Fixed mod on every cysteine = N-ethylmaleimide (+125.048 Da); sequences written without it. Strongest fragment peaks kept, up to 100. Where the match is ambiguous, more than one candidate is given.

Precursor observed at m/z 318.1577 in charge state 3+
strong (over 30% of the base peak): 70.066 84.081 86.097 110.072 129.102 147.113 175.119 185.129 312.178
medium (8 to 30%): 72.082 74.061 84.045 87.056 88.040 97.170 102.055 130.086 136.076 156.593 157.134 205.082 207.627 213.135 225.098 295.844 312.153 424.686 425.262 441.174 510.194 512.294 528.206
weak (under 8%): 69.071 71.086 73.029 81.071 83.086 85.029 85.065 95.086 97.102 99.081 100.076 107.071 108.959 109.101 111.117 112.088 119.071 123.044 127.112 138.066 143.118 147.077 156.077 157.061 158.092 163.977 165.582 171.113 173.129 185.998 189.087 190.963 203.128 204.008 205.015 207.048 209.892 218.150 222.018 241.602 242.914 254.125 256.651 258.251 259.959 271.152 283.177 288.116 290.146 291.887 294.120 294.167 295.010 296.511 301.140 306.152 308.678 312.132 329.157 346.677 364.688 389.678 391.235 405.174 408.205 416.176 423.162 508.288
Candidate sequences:
* HSSESLHR (prob. 99%)
Molecular formula: C38H61N15O14; Calculated mass: 951.4522 Da; Precursor mass error: -1.0 ppm; Explained intensity: 48%; Protein: Protein virilizer (vir, Q9W1R5); Organism: Drosophila melanogaster; Measured neutral mass: 951.451 Da
Annotated peaks: 86.097 [immonium L/I], 110.072 [immonium H], 312.178 [y_2+], 175.119 [y_1+], 312.153 [p-H2O+++], 156.593 [y_2++], 510.194 [b_5-H2O+], 102.055 [immonium E], 425.262 [y_3+], 512.294 [y_4+], 225.098 [b_2+], 528.206 [b_5+], 84.045 [immonium E-H2O], 441.174 [b_4+], 213.135 [y_3++], 408.205 [y_7++], 423.162 [b_4-H2O+], 256.651 [y_4++], 112.088 [immonium R-NH3], 294.167 [y_2-H2O+], 158.092 [y_1-NH3+], 312.132 [b_3+], 294.120 [b_3-H2O+], 364.688 [y_6++], 389.678 [b_7++]

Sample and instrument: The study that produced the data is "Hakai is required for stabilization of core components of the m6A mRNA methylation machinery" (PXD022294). The sample was taken from Drosophila melanogaster. Cleavage enzyme: trypsin. Fragment spectra were generated by HCD and measured on Q Exactive Plus.